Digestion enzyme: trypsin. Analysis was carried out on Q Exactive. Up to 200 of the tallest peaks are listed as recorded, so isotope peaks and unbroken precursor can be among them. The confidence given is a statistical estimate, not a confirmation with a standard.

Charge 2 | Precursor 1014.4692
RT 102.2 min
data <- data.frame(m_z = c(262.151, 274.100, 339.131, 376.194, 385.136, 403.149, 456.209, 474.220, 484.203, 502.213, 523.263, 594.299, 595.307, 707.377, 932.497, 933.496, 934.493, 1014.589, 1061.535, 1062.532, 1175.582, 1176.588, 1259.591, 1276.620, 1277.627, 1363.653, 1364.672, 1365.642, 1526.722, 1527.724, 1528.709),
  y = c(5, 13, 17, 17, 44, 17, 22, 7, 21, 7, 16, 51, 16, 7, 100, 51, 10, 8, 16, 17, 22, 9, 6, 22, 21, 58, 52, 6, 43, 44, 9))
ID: ETGDVYSTNEPQIAFNSR - 99%
Chemical formula: C86H130N24O33; Theoretical neutral mass: 2026.9232 Da; Precursor mass error: +0.3 ppm; Measured neutral mass: 2026.924 Da; Order not fixed by the main ion series: E1-D4, P11-Q12, S17-R18
Ions assigned: 262.15 y2, 376.19 y3, 523.26 y4, 594.30 y5, 707.38 y6, 932.50 y8, 1061.54 y9, 1175.58 y10, 1276.62 y11, 1363.65 y12, 1526.72 y13, 403.15 b4, 502.21 b5, 1259.59 y11-NH3, 385.14 b4-H2O, 484.20 b5-H2O, 474.22 a5, 595.31 y5 M+1, 933.50 y8 M+1, 934.49 y8 M+2, 1062.53 y9 M+1, 1176.59 y10 M+1, 1277.63 y11 M+1, 1527.72 y13 M+1